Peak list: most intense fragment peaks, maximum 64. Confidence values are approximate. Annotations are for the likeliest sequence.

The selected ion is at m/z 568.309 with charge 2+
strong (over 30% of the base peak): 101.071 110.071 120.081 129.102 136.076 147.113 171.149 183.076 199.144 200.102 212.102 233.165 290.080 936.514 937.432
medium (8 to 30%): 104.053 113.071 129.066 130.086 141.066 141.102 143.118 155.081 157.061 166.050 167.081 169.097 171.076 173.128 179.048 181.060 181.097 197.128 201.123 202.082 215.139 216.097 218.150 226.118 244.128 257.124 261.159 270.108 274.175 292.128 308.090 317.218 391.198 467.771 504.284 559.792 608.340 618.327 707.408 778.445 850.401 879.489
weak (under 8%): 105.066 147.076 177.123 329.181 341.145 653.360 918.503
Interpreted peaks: 147.113 -> y1, 218.150 -> y2, 317.218 -> y3, 608.340 -> y5, 707.408 -> y6, 778.445 -> y7, 879.489 -> y8, 936.514 -> y9, 200.102 -> b2, 257.124 -> b3, 129.102 -> y1-H2O, 130.086 -> y1-NH3, 201.123 -> y2-NH3, 918.503 -> y9-H2O, 183.076 -> b2-NH3, 341.145 -> b4-NH3, 559.792 -> precursor-NH3 2+, 329.181 -> internal GTAV, 391.198 -> internal VYQ, 101.071 -> immonium Q, 136.076 -> immonium Y
Possible identities:
1) AQGTAVYQVAK (0.99)
Modifications: none
Molecular formula: C50H82N14O16
Protein: Inosine-5'-monophosphate dehydrogenase (Bm5924, A0A1I9FZY8)
Location: 341-351
Taxon: Brugia malayi
Observed mass: 1134.603 Da
Stretches of unproven order: A1-Q2, Y7-Q8

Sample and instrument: The specimen is from Brugia malayi. Conditions of this sample: material: microfilariae; time: microfilariae; treatment: PNGase F deglycosylation in 18O water; extract: total tryptic peptides (no enrichment). Digestion was done with trypsin. MS2 spectra: HCD, acquired on Q Exactive.